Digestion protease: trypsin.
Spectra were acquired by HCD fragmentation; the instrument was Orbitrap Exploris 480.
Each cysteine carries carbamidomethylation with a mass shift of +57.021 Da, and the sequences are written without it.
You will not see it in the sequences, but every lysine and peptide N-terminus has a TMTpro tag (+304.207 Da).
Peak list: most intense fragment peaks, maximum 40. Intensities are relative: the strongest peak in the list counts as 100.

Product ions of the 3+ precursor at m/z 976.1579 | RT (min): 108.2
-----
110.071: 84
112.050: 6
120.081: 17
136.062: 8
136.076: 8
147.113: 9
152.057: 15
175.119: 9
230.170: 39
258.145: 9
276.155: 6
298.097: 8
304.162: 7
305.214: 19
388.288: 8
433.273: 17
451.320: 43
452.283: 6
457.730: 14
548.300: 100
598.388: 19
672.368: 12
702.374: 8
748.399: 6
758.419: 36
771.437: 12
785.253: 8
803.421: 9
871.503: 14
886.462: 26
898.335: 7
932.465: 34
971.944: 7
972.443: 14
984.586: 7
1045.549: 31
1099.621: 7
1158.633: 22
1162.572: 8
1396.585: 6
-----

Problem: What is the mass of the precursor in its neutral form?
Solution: Taking the proton mass 1.00728 off the m/z and then multiplying by 3 gives 2925.452 Da.

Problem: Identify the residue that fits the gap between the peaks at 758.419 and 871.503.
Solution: They sit 113.084 apart, and that matches leucine or isoleucine (L/I) (residue mass 113.084).

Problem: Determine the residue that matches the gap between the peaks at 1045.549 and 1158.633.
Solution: The gap equals 113.084 and corresponds to leucine or isoleucine (L/I), which has a residue mass of 113.084.

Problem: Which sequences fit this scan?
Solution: QDPGTELLHCENEDLICFK
Chance of being right: 0.99

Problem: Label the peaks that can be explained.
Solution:
* 451.32 = y1
* 598.39 = y2
* 758.42 = y3
* 871.50 = y4
* 984.59 = y5
* 1099.62 = y6
* 433.27 = b1
* 548.30 = b2
* 702.37 = b4
* 803.42 = b5
* 932.47 = b6
* 1045.55 = b7
* 1158.63 = b8
* 971.94 = b14²⁺
* 298.10 = int HC
* 110.07 = Imm-H
* 120.08 = Imm-F
* 305.21 = cleaved tag
* 972.44 = b14²⁺+i

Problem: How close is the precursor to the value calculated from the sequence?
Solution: theoretical_mz=976.1572; error=+0.7 ppm.

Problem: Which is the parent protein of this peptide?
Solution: Adenosine 5'-monophosphoramidase HINT3 (HINT3, Q9NQE9), residues 57 to 75.

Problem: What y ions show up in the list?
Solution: y1, y2, y3, y4, y5 and y6.